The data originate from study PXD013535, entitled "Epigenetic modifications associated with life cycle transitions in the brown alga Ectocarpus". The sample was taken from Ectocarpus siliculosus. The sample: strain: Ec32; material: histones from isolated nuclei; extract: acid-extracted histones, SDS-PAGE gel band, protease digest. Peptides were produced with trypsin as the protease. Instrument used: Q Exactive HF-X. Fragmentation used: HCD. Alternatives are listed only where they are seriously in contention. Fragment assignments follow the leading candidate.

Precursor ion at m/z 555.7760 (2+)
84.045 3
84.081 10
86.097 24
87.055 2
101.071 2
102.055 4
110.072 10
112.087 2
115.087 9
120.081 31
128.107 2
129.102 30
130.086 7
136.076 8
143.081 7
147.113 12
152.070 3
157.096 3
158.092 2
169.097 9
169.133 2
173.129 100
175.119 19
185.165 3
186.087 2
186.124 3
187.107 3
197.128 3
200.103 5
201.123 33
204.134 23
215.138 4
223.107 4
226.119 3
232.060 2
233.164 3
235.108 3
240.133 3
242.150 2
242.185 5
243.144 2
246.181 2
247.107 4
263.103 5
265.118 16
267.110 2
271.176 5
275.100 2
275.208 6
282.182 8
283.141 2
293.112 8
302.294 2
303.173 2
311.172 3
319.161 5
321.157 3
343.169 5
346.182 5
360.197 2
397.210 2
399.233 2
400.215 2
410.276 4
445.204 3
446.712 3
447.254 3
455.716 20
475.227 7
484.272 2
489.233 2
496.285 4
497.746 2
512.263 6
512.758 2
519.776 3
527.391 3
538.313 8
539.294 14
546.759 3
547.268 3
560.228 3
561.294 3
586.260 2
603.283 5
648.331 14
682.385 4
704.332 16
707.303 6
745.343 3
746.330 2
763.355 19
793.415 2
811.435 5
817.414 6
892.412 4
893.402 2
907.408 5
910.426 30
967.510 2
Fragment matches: 147.113 [y1 +K], 204.134 [y2 +G], 319.161 [y3 +D], 447.254 [y4 +K], 561.294 [y5 +N], 648.331 [y6 +S], 763.355 [y7 +D], 910.426 [y8 +F], 455.716 [y8 2+], 512.263 [y9 2+ +L], 201.123 [b2 +SL], 907.408 [b8], 129.102 [y1-H2O], 130.086 [y1-NH3], 186.124 [y2-H2O], 187.107 [y2-NH3], 745.343 [y7-H2O], 746.330 [y7-NH3], 892.412 [y8-H2O], 893.402 [y8-NH3], 446.712 [y8-H2O 2+], 445.204 [b4-H2O], 173.129 [a2], 547.268 [precursor-NH3 2+], 235.108 [internal FD-CO], 243.144 [internal NK], 263.103 [internal FD], 84.081 [immonium K-NH3], 86.097 [immonium L/I], 87.055 [immonium N], 120.081 [immonium F]
Matches:
- SLFDSNKDGK: 99%
Chemical formula: C47H75N13O18 | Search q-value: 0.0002 | Protein's organism: Ectocarpus siliculosus | Order not fixed by the main ion series: none